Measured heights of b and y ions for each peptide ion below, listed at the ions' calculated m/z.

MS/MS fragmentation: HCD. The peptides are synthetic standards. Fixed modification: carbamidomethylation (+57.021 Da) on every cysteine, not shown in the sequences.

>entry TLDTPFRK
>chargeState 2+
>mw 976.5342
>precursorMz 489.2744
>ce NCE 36
Peak m/z | Intensity | ion
----- | ----- | -----
147.113 | 0.030 | y1
215.139 | 0.270 | b2
274.171 | 0.090 | y4^2
303.214 | 0.030 | y2
324.695 | 0.050 | y5^2
330.166 | 0.140 | b3
438.751 | 0.020 | y7^2
450.282 | 0.050 | y3
547.335 | 0.630 | y4
648.383 | 0.730 | y5
763.410 | 1.000 | y6
876.494 | 0.060 | y7

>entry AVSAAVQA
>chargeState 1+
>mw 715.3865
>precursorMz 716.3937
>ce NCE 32
Peak m/z | Intensity | ion
----- | ----- | -----
171.113 | 0.170 | b2
218.114 | 0.230 | y2
258.145 | 0.110 | b3
317.182 | 0.120 | y3
329.182 | 0.470 | b4
388.219 | 0.030 | y4
400.219 | 1.000 | b5
499.287 | 0.190 | b6
627.346 | 0.020 | b7

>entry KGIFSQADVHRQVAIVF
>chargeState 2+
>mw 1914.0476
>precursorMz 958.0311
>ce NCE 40
Peak m/z | Intensity | ion
----- | ----- | -----
166.086 | 0.228 | y1
186.124 | 0.650 | b2
265.155 | 0.193 | y2
299.208 | 1.000 | b3
446.276 | 0.667 | b4
533.308 | 0.140 | b5
542.283 | 0.088 | b10^2
620.333 | 0.807 | b11^2
661.367 | 0.175 | b6
684.363 | 0.597 | b12^2
732.404 | 0.088 | b7
733.897 | 0.404 | b13^2
769.415 | 0.509 | b14^2
832.504 | 0.281 | y7
847.431 | 0.333 | b8
946.499 | 0.105 | b9
969.563 | 0.439 | y8
1068.631 | 0.754 | y9
1083.558 | 0.158 | b10
1183.658 | 0.175 | y10
1239.659 | 0.140 | b11
1254.695 | 0.298 | y11
1382.754 | 0.158 | y12
1469.786 | 0.175 | y13

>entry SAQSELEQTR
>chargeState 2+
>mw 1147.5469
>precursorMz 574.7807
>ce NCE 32
Peak m/z | Intensity | ion
----- | ----- | -----
159.076 | 0.320 | b2
175.119 | 0.090 | y1
276.167 | 0.140 | y2
287.135 | 0.140 | b3
323.680 | 0.020 | y5^2
374.167 | 0.060 | b4
404.225 | 0.290 | y3
495.746 | 0.040 | y8^2
503.210 | 0.020 | b5
533.268 | 0.500 | y4
646.352 | 0.540 | y5
775.394 | 0.320 | y6
862.427 | 1.000 | y7
974.443 | 0.050 | b9
990.485 | 0.160 | y8

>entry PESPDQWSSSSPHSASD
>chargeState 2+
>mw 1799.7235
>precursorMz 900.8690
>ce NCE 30
Peak m/z | Intensity | ion
----- | ----- | -----
221.077 | 0.119 | y2
227.103 | 1.000 | b2
314.135 | 0.970 | b3
379.146 | 0.060 | y4
516.205 | 0.239 | y5
526.214 | 0.239 | b5
613.258 | 0.776 | y6
654.273 | 0.284 | b6
700.290 | 0.209 | y7
711.800 | 0.284 | b13^2
744.305 | 0.194 | y14^2
755.316 | 0.328 | b14^2
787.322 | 0.194 | y8
787.821 | 0.269 | y15^2
790.834 | 0.119 | b15^2
840.352 | 0.209 | b7
874.354 | 0.328 | y9
927.384 | 0.090 | b8
961.386 | 0.582 | y10
1014.416 | 0.090 | b9
1147.465 | 0.328 | y11
1188.480 | 0.060 | b11
1275.524 | 0.104 | y12
1487.603 | 0.418 | y14
1574.635 | 0.179 | y15

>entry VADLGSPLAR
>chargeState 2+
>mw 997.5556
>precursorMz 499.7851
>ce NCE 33
Peak m/z | Intensity | ion
----- | ----- | -----
171.113 | 0.290 | b2
175.119 | 0.490 | y1
286.140 | 0.570 | b3
456.293 | 0.260 | y4
543.325 | 0.160 | y5
600.346 | 1.000 | y6
713.430 | 0.390 | y7
828.457 | 0.890 | y8
899.495 | 0.330 | y9

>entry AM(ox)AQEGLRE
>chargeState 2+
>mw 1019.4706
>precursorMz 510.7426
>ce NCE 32
Peak m/z | Intensity | ion
----- | ----- | -----
219.080 | 0.250 | b2
290.117 | 0.080 | b3
304.162 | 0.050 | y2
417.246 | 0.010 | y3
474.267 | 0.240 | y4
547.218 | 0.010 | b5
603.310 | 0.260 | y5
731.368 | 0.270 | y6
802.405 | 1.000 | y7